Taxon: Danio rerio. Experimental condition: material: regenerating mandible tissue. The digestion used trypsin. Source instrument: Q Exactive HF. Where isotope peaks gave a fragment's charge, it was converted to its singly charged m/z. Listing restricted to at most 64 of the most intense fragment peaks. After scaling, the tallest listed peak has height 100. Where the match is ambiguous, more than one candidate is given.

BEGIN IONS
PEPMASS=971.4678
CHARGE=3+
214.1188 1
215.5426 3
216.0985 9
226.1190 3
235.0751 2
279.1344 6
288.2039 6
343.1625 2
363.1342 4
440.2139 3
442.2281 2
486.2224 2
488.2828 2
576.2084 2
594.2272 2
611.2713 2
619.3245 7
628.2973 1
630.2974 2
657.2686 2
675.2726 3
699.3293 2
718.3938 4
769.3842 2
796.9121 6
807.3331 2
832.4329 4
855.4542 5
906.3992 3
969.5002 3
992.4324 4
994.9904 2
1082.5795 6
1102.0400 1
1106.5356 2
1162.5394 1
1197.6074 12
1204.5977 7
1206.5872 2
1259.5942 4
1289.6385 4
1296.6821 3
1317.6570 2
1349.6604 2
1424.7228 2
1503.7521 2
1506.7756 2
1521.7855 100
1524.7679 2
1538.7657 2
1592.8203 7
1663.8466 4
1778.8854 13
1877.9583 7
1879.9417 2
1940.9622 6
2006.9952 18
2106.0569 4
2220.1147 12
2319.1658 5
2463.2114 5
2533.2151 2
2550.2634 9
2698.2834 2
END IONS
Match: SQM(+15.99)SGSVNVEVDAAPQVDLNHVMAEIR
Confidence: very strong
Modified residues: oxidation on M3
Chemical formula: C120H198N36O44S2
Theoretical neutral mass: 2911.3804 Da
Precursor error: +0.4 ppm
Cleavages seen: 22 of 26
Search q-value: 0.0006
Source protein: Keratin 15 (krt15, B0UYS0)
Organism: Danio rerio
Annotation: 1521.79 = y13, 2007.00 = y18, 1778.89 = y16, 1197.61 = y10, 2220.11 = y20, 216.10 = b2, 2550.26 = y24, 1877.96 = y17, 1592.82 = y14, 619.32 = y5, 288.20 = y2, 1082.58 = y9, 796.91 = y14++, 2463.21 = y23, 2319.17 = y21, 855.45 = y7, 2106.06 = y19, 1663.85 = y15, 363.13 = b3, 718.39 = y6, 832.43 = y15++, 969.50 = y8, 906.40 = b9, 1296.68 = y11, 675.27 = b7-H2O, 440.21 = int PQVD, 226.12 = int PQ, 807.33 = b8, 1424.72 = y12, 442.23 = int VNVE, 488.28 = y4, 994.99 = y18-H2O++, 235.08 = int M(+15.99)S, 343.16 = int NVE, 576.21 = b6-H2O, 594.23 = b6, 2533.22 = y24-NH3, 1102.04 = y20-NH3++, 214.12 = int VN